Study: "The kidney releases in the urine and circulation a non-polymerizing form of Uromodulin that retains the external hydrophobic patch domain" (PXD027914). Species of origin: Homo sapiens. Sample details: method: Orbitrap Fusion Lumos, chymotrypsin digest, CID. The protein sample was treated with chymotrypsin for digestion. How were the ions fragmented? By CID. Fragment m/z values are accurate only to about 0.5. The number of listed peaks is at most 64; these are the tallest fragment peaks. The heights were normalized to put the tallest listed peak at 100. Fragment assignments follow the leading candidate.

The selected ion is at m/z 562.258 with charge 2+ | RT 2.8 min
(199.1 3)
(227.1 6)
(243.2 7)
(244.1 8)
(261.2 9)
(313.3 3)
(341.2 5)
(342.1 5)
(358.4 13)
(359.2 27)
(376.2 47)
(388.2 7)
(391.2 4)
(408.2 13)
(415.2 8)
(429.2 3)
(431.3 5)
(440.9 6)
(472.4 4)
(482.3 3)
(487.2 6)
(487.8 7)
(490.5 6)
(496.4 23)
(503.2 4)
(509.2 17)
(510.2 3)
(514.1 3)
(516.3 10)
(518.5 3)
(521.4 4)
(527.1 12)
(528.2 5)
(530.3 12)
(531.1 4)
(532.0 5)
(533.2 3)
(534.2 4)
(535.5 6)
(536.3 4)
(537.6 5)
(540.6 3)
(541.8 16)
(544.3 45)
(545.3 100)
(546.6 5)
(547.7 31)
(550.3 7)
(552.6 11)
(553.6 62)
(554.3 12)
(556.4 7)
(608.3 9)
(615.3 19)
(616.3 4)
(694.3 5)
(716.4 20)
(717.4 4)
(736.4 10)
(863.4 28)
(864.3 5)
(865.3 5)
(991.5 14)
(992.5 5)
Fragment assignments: 261.2: y2 +QN; 408.2: y3 +M[Oxidation]; 509.2: y4 +T; 608.3: y5 +V; 736.4: y6 +K; 388.2: b4; 516.3: b5 +K; 615.3: b6 +V; 716.4: b7 +T; 863.4: b8 +M[Oxidation]; 991.5: b9 +Q; 496.4: b9^2; 243.2: y2-H2O; 244.1: y2-NH3; 391.2: y3-NH3; 553.6: parent-H2O^2; 510.2: y4 iso1; 616.3: b6 iso1; 717.4: b7 iso1; 864.3: b8 iso1; 992.5: b9 iso1
Peptide call: SGNEKVTM[Oxidation]QN [very strong]
Modified residues: oxidation on M8 | Molecular formula: C43H74N14O19S | Theoretical neutral mass: 1122.4975 Da | Matched intensity: 37% | Peptide ends: one end was not made by the enzyme